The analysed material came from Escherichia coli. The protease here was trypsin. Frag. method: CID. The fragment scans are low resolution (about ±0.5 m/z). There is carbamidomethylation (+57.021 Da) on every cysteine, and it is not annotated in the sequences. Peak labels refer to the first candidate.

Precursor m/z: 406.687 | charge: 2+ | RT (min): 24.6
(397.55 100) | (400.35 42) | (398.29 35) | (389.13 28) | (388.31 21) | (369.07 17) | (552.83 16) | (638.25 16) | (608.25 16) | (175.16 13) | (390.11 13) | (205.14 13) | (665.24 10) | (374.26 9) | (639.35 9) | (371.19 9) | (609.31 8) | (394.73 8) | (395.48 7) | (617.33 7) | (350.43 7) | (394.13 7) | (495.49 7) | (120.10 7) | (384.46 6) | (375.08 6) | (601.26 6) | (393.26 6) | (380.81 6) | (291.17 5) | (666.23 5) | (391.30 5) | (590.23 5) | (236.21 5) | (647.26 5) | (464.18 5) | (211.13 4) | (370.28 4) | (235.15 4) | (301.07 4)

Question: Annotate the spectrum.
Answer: 175.16 = y1 +R, 393.26 = y2 +W(+31.99), 464.18 = y3 +A, 608.25 = y5 +GS, 665.24 = y6 +G, 205.14 = b2 +FG, 638.25 = b6, 590.23 = y5-H2O, 647.26 = y6-H2O, 397.55 = prec-H2O(2+), 609.31 = y5 M+1, 639.35 = b6 M+1, 666.23 = y6 M+1

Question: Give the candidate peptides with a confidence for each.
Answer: FGGSAW(+31.99)R
Certainty: 90%

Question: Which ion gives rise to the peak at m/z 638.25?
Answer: The ion observed at m/z 638.25 is b6. It represents the first 6 residues (FGGSAW), charge 1+.

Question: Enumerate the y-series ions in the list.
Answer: y1, y2, y3, y5 and y6.